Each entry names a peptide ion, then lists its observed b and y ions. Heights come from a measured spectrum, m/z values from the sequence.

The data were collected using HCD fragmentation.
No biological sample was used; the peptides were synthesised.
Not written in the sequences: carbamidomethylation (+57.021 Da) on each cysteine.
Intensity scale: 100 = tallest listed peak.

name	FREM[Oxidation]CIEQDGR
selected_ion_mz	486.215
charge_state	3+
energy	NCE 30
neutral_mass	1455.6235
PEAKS
175.119(9) y1
232.140(45) y2
238.117(1) y4++
290.631(9) b4++
304.177(4) b2
347.167(20) y3
359.180(1) y6++
370.646(17) b5++
427.188(2) b6++
433.219(6) b3
475.226(49) y4
580.255(31) b4
604.269(100) y5
655.285(1) y10++
717.353(11) y6
740.285(48) b5
853.370(7) b6
877.383(2) y7
982.412(4) b7

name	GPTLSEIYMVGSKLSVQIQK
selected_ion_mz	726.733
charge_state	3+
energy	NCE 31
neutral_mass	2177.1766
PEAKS
147.113(17) y1
155.081(41) b2
256.129(73) b3
275.171(23) y2
369.213(8) b4
388.255(14) y3
456.245(3) b5
516.314(14) y4
544.327(8) y10++
593.861(11) y11++
615.382(8) y5
659.382(14) y12++
698.372(3) b7
702.414(23) y6
740.913(37) y13++
797.455(27) y14++
815.499(20) y7
861.977(22) y15++
905.493(100) y16++
943.594(8) y8
962.035(33) y17++
1012.558(23) y18++
1030.625(8) y9
1087.647(47) y10
1186.715(20) y11
1317.756(8) y12
1480.819(7) y13

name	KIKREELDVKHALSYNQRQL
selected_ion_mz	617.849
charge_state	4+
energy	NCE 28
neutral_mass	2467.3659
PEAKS
132.102(32) y1
242.186(6) b2
329.685(7) y5++
392.737(9) b6++
411.217(10) y6++
416.262(14) y3
454.733(7) y7++
459.605(11) b11+++
483.284(64) b12+++
486.272(8) y12+++
506.793(18) b8++
520.979(100) b13+++
544.320(46) y4
546.793(6) y9++
549.990(66) b14+++
556.327(10) b9++
604.344(50) b15+++
605.323(13) y15+++
615.323(45) y10++
620.375(12) b10++
642.358(15) b16+++
658.363(53) y5
685.044(6) b17+++
700.371(6) y17+++
728.905(13) y12++
737.078(12) b18+++
743.070(56) y18+++
780.764(73) y19+++
821.426(53) y6
842.960(8) y14++
908.458(63) y7
1021.543(23) y8
1092.580(14) y9

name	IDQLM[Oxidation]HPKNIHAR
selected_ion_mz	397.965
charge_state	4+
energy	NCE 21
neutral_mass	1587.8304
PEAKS
175.119(1) y1
192.111(1) y3++
229.118(8) b2
246.156(2) y2
279.168(1) y7+++
305.675(2) y5++
324.854(2) y8+++
357.177(3) b3
373.866(3) y9+++
377.681(1) b6++
383.215(3) y3
411.561(12) y10+++
418.248(12) y7++
448.568(46) b11+++
454.247(15) y11+++
486.778(5) y8++
492.589(100) y12+++
560.296(11) y9++
610.342(2) y5
616.838(27) y10++
672.348(2) b11++
835.490(1) y7

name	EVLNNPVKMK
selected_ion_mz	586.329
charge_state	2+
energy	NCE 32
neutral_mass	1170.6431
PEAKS
147.113(36) y1
229.118(76) b2
278.153(47) y2
342.202(4) b3
406.248(35) y3
415.731(11) y7++
472.273(62) y8++
505.317(2) y4
521.807(18) y9++
570.288(11) b5
602.369(100) y5
667.341(3) b6
716.412(55) y6
830.455(78) y7
943.539(94) y8
1025.545(8) b9

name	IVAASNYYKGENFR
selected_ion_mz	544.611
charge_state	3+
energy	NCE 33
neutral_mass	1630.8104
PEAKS
175.119(7) y1
213.160(25) b2
283.140(1) y4++
284.197(2) b3
322.187(1) y2
375.698(1) y6++
436.230(4) y3
457.230(2) y7++
538.762(6) y8++
565.273(3) y4
595.783(6) y9++
622.294(30) y5
639.299(24) y10++
674.818(21) y11++
710.336(100) y12++
750.389(17) y6
759.870(20) y13++
913.453(15) y7
1076.516(5) y8
1190.559(2) y9
1277.591(3) y10

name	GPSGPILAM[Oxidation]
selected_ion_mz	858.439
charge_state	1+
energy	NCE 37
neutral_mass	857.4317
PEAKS
155.081(99) b2
166.053(79) y1
237.090(64) y2
242.114(100) b3
299.135(60) b4
350.174(40) y3
396.188(24) b5
463.258(51) y4
509.272(60) b6
560.311(19) y5
617.333(5) y6
622.356(25) b7
693.393(8) b8
801.417(2) y8

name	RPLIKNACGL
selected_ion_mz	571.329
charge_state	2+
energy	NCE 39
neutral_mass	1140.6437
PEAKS
132.102(16) y1
189.123(17) y2
254.161(13) b2
304.716(2) b5++
349.154(38) y3
361.737(18) b6++
367.245(38) b3
397.256(31) b7++
420.191(2) y4
477.271(9) b8++
480.329(100) b4
493.279(1) y9++
505.782(5) b9++
534.234(2) y5
608.424(53) b5
662.329(12) y6
722.467(38) b6
793.504(29) b7
888.497(1) y8
953.535(3) b8
985.550(2) y9
1010.556(3) b9

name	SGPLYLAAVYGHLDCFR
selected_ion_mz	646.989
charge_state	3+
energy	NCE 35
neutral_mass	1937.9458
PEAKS
145.061(18) b2
175.119(75) y1
242.114(87) b3
322.187(12) y2
355.198(21) b4
424.198(41) y6++
452.708(28) y7++
482.218(38) y3
534.240(67) y8++
583.774(36) y9++
597.245(25) y4
619.293(55) y10++
654.811(87) y11++
710.329(70) y5
711.353(95) y12++
792.885(54) y13++
809.390(27) b15++
847.388(28) y6
904.409(82) y7
926.464(37) y16++
1067.473(100) y8
1166.541(26) y9
1237.578(17) y10
1308.615(21) y11

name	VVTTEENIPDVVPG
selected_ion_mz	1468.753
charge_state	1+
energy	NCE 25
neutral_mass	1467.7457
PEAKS
173.092(1) y2
300.192(1) b3
530.282(2) b5
583.309(23) y6
659.325(3) b6
696.393(3) y7
773.368(15) b7
810.436(1) y8
886.452(100) b8
939.478(1) y9
983.504(1) b9
1098.531(4) b10
1197.600(19) b11
1296.668(41) b12
1393.721(1) b13

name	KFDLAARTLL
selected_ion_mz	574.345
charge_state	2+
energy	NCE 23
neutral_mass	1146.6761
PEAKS
132.102(3) y1
245.186(3) y2
276.171(18) b2
379.250(2) y7++
391.198(21) b3
452.256(4) b8++
502.335(6) y4
504.282(12) b4
508.798(65) b9++
510.298(3) y9++
573.372(26) y5
644.409(36) y6
646.356(3) b6
757.493(35) y7
802.457(5) b7
872.520(72) y8
1016.589(2) b9
1019.588(100) y9